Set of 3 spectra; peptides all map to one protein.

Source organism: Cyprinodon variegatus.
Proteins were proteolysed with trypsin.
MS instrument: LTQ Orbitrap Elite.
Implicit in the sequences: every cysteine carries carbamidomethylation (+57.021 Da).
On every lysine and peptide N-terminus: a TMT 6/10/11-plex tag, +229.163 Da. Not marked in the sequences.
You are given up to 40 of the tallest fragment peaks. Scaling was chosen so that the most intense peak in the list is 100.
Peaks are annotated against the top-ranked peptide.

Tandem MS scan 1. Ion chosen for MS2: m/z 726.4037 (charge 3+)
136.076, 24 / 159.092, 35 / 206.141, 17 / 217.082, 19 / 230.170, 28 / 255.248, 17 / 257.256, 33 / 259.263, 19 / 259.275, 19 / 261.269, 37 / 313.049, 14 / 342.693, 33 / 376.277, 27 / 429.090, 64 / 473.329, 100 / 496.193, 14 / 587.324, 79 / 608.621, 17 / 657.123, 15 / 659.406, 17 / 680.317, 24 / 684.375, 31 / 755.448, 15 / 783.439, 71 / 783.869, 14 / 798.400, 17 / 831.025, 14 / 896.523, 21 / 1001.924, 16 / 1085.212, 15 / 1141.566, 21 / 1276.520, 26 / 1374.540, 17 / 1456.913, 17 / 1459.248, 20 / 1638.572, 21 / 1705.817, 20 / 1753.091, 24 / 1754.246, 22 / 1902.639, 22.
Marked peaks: 376.277 is y1; 473.329 is y2; 659.406 is y3; 587.324 is b3; 684.375 is b4; 783.439 is b5; 896.523 is b6; 755.448 is a5; 136.076 is immonium Y; 159.092 is immonium W; 230.170 is cleaved tag
Putative peptide: LEDPVISEYSGVWPK [99%]

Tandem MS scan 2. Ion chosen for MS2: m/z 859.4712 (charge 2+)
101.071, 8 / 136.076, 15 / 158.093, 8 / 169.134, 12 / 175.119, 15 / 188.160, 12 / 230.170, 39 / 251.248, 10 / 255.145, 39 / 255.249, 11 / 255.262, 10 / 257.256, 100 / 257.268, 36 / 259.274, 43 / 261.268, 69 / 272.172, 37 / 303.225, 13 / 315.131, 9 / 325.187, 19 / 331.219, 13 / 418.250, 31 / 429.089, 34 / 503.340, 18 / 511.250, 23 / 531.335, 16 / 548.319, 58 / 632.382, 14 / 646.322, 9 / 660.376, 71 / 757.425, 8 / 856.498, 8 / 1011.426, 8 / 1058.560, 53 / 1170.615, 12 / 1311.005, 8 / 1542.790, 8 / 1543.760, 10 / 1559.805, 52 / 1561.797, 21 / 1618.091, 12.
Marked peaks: 175.119 is y1; 272.172 is y2; 548.319 is y4; 1058.560 is y9; 331.219 is b1; 418.250 is b2; 531.335 is b3; 660.376 is b4; 757.425 is b5; 856.498 is b6; 1170.615 is b9; 158.093 is y1-NH3; 255.145 is y2-NH3; 646.322 is y5-NH3; 303.225 is a1; 503.340 is a3; 632.382 is a4; 315.131 is QAD internal; 325.187 is PVQ internal; 511.250 is PVQAD internal; 101.071 is immonium Q; 136.076 is immonium Y; 230.170 is cleaved tag
Putative peptide: TSLEPVQADYIPR [99%]

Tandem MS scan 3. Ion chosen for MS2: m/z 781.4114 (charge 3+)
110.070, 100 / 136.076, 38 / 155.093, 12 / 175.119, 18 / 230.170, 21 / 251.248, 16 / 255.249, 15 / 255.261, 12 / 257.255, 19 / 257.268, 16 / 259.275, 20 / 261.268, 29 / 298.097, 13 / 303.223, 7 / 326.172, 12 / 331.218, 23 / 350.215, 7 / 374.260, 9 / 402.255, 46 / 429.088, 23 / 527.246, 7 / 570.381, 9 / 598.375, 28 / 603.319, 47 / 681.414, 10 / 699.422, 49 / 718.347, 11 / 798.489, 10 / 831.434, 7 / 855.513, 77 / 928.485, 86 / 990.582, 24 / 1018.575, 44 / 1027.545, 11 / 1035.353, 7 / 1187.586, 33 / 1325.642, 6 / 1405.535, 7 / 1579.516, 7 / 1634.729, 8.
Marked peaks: 175.119 is y1; 603.319 is y5; 718.347 is y6; 831.434 is y7; 928.485 is y8; 1027.545 is y9; 1187.586 is y10; 331.218 is b1; 402.255 is b2; 598.375 is b4; 699.422 is b5; 798.489 is b6; 855.513 is b7; 1018.575 is b8; 681.414 is b5-H2O; 303.223 is a1; 374.260 is a2; 570.381 is a4; 990.582 is a8; 298.097 is HC internal; 326.172 is PLD internal; 527.246 is PLDSN internal; 110.070 is immonium H; 136.076 is immonium Y; 230.170 is cleaved tag
Putative peptide: TAPVTVGYHCVPLDSNLNR [99%]

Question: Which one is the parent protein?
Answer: Vitellogenin 5 (A0A3Q2GA16).